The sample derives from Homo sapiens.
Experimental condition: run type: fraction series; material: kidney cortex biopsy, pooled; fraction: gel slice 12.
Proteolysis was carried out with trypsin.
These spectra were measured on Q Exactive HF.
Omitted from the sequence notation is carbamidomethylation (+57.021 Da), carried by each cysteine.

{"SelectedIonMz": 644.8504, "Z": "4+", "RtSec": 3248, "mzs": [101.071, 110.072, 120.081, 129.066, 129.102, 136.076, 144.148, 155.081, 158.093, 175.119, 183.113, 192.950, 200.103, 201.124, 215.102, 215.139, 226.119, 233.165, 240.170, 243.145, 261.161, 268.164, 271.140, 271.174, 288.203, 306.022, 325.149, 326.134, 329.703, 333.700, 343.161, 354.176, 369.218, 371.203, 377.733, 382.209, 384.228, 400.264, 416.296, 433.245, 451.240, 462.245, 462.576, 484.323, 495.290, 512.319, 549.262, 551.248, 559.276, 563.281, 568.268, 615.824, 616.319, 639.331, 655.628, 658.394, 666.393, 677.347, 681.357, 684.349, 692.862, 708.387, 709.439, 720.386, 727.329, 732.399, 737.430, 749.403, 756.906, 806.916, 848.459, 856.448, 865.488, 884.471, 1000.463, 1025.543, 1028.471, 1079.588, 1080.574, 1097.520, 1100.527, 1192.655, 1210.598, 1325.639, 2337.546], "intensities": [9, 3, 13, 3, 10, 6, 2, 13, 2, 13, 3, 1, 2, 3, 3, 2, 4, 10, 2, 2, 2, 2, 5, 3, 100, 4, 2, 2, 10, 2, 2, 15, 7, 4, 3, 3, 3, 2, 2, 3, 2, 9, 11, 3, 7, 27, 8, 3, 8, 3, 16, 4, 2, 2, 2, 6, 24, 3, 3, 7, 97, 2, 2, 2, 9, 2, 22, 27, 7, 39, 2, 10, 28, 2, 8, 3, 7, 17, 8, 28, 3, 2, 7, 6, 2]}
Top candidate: KGVNLPGAQVDLPGLSEQDVRDLR 0.99
Modified residues: none
Theoretical neutral mass: 2575.3718 Da
Mass error: +0.3 ppm
Share of listed intensity explained: 76%
Cleavages seen: 13 of 23
Source protein: Pyruvate kinase PKLR (PKLR, P30613)
Residues: 250-273
Order not fixed by the main ion series: K1-L5, P6-G7, P13-G14, S16-E17, Q18-D19, V20-D22
Peak labels:
mz,ion
101.071,immonium Q
129.066,GA internal
155.081,PG internal
158.093,y1-NH3
175.119,y1
183.113,LS-H2O internal
200.103,AQ internal
201.124,LS internal
215.102,VD internal
226.119,PGA internal
268.164,b3-NH3
271.140,GVN internal
271.174,y2-NH3
288.203,y2
329.703,y5++
333.700,b7++
343.161,QVD internal
354.176,PGAQ internal
369.218,b8++
371.203,DVR internal
382.209,b4-NH3
433.245,b9++
451.240,y7++
462.245,y12+++
462.576,y12+++ isotope
484.323,a5
495.290,b5-NH3
512.319,b5
559.276,y9++
568.268,PGAQVD internal
615.824,y10++
658.394,y5
666.393,b7
684.349,y12-NH3++
692.862,y12++
709.439,a8
737.430,b8
749.403,y13++
806.916,y14++
848.459,b9-NH3
856.448,y15++
865.488,b9
1079.588,b11
1080.574,y20-H2O++
1100.527,y9-NH3
1192.655,b12